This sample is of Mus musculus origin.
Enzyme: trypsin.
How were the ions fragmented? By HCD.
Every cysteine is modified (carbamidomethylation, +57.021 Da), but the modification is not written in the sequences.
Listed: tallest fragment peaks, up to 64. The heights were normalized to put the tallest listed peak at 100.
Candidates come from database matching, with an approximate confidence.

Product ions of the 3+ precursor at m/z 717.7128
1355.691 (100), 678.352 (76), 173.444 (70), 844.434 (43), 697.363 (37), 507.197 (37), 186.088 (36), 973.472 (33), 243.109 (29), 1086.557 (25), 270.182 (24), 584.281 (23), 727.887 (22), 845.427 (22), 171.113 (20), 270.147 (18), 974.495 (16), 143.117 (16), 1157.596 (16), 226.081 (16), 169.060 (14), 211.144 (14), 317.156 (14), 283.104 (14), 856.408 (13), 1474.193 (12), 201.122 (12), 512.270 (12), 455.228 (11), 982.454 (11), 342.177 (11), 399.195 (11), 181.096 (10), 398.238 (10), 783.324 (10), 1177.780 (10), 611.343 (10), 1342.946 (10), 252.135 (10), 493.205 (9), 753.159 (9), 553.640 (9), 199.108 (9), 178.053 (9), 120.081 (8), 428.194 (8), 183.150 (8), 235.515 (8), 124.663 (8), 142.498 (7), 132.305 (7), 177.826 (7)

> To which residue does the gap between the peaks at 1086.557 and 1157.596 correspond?
The interval measures 71.039 and matches alanine (A), residue mass 71.037.

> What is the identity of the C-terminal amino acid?
K (lysine).

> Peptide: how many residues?
20 residues.

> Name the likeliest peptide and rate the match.
GQNQVGIVPTALEFLENHGK - 0.99

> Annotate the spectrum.
120.081 -> Imm-F | 143.117 -> internal GI-CO | 169.060 -> b(2)-NH3 | 171.113 -> internal GI | 181.096 -> internal PT-H2O | 186.088 -> b(2) | 199.108 -> internal PT | 243.109 -> internal QN | 252.135 -> internal PTA-H2O | 270.147 -> internal PTA | 270.182 -> internal VGI | 283.104 -> b(3)-NH3 | 342.177 -> internal NQV | 398.238 -> internal QVGI | 428.194 -> b(4) | 455.228 -> y(4) | 512.270 -> internal PTALE | 584.281 -> b(6) | 678.352 -> y(12)++ | 697.363 -> b(7) | 727.887 -> y(13)++ | 844.434 -> y(7) | 973.472 -> y(8) | 974.495 -> b(18)++ | 1086.557 -> y(9) | 1157.596 -> y(10) | 1355.691 -> y(12)

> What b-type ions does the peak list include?
b2, b4, b6, b7 and b18.

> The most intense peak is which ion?
At m/z 1355.691: y(12), corresponding to the last 12 residues (PTALEFLENHGK), charge 1+.

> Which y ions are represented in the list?
y4, y7, y8, y9, y10, y12 and y13.